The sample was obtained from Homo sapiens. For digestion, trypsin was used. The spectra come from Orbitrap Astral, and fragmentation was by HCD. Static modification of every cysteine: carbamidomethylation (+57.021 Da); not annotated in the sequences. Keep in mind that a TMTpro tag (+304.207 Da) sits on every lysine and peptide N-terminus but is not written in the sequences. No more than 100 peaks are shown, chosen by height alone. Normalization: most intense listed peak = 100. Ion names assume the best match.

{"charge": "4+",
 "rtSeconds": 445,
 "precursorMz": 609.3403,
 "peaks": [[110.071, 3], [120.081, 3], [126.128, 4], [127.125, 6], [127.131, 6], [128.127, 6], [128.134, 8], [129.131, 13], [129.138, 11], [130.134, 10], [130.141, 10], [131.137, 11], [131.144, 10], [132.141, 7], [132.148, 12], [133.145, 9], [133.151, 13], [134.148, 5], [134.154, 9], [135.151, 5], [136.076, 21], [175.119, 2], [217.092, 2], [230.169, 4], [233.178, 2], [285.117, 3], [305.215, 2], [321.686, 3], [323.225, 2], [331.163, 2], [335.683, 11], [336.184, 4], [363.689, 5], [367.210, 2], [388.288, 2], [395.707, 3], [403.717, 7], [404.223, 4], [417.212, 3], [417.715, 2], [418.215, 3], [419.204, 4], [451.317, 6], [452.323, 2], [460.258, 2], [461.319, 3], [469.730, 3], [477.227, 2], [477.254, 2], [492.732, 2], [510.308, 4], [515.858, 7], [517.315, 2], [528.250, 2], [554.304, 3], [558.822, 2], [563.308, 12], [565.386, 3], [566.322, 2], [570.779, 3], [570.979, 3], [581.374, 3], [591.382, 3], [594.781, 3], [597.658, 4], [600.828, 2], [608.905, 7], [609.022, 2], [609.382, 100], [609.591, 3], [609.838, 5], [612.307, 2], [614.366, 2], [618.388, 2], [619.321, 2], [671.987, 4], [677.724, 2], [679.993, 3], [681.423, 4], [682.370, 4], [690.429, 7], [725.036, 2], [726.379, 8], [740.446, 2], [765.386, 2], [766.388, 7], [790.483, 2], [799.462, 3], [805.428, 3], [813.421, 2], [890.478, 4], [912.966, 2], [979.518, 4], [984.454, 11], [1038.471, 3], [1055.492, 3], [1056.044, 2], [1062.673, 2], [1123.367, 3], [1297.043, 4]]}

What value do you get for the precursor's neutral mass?
2433.332 Da, which is the difference m/z − 1.00728 multiplied by 4.

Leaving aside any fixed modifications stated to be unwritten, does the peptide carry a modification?
None to report.

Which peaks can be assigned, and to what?
136.076 is imm(Y), 133.151 is reporter, 129.131 is reporter, 563.308 is b3+, 132.148 is reporter, 984.454 is b6+, 129.138 is reporter, 131.137 is reporter, 130.134 is reporter, 130.141 is reporter, 131.144 is reporter, 133.145 is reporter, 134.154 is reporter, 128.134 is reporter, 726.379 is b4+, 690.429 is y6++, 132.141 is reporter, 128.127 is reporter, 127.125 is reporter, 127.131 is reporter, 451.317 is y1+, 135.151 is reporter, 134.148 is reporter, 126.128 is reporter, 681.423 is y6-H2O++, 565.386 is y4++, 120.081 is imm(F), 1055.492 is b7+, 1038.471 is b7-NH3+, 305.215 is tag ion, 452.323 is y1+ M+1

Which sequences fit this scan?
#1 SNGYEEAYSVFKK (near certain, 99%)

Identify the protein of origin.
Platelet-activating factor acetylhydrolase IB subunit beta (PAFAH1B1, P43034), residues 21 to 33.